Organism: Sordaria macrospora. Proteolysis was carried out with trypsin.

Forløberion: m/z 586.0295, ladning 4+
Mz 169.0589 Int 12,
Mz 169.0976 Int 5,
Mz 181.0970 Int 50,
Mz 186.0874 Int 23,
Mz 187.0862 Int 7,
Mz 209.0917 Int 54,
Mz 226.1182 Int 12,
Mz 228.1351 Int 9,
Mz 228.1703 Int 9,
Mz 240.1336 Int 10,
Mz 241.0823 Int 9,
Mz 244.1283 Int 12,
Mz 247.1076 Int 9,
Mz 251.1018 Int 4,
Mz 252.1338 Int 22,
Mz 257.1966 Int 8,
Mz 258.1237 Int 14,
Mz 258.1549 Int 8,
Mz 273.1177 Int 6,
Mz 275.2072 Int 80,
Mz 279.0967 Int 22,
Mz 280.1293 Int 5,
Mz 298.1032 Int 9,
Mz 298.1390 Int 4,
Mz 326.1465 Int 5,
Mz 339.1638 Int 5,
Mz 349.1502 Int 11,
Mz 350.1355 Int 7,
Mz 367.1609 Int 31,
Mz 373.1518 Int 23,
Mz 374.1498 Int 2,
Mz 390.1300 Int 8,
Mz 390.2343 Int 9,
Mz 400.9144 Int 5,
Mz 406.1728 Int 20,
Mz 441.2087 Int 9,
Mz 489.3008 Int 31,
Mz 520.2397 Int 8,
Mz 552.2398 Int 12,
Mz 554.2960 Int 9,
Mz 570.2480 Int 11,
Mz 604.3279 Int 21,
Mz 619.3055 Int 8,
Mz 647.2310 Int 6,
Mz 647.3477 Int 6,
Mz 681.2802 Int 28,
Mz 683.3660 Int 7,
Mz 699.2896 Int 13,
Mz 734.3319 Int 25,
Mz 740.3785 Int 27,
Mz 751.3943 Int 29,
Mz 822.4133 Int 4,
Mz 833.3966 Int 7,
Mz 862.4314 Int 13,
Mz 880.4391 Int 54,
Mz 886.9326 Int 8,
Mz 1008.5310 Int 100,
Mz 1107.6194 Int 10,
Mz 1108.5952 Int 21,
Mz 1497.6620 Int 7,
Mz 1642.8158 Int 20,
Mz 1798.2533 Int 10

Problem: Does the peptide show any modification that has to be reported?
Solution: No modifications to list.

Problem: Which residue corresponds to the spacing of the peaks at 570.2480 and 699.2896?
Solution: The step is 129.0416; glutamate (E) has residue mass 129.0426 and matches it.

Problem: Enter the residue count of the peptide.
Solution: The peptide is 20 residues long.

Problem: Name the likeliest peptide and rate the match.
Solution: EPASGQEYDAWVKEFDVDKK (confidence 0.99)

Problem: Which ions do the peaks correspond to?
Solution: int PA 169.0976, int GQ 186.0874, b_2-H2O+ 209.0917, int VK 228.1703, int DK 244.1283, int YD-CO 251.1018, y_2-H2O+ 257.1966, int AW 258.1237, int SGQ 273.1177, y_2+ 275.2072, int YD 279.0967, b_3-H2O+ 280.1293, b_3+ 298.1390, int YDA 350.1355, b_4-H2O+ 367.1609, int DAW 373.1518, y_3+ 390.2343, int PASGQ 441.2087, y_4+ 489.3008, int KEFD 520.2397, b_6-H2O+ 552.2398, y_9++ 554.2960, b_6+ 570.2480, y_5+ 604.3279, y_10++ 647.3477, b_7-H2O+ 681.2802, b_7+ 699.2896, y_12++ 740.3785, y_6+ 751.3943, y_7-H2O+ 862.4314, y_7+ 880.4391, y_8+ 1008.5310, y_9+ 1107.6194, y_13+ 1642.8158

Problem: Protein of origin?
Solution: BSD domain-containing protein (SMACR_06329, A0A8S8ZWI4), residues 257 to 276.

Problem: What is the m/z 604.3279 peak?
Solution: m/z 604.3279 is due to y_5+, that is, the last 5 residues (DVDKK), charge 1+.

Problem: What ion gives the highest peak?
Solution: It is y_8+ at m/z 1008.5310: the last 8 residues (KEFDVDKK), charge 1+.

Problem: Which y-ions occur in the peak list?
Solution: y2, y3, y4, y5, y6, y7, y8, y9, y10, y12 and y13.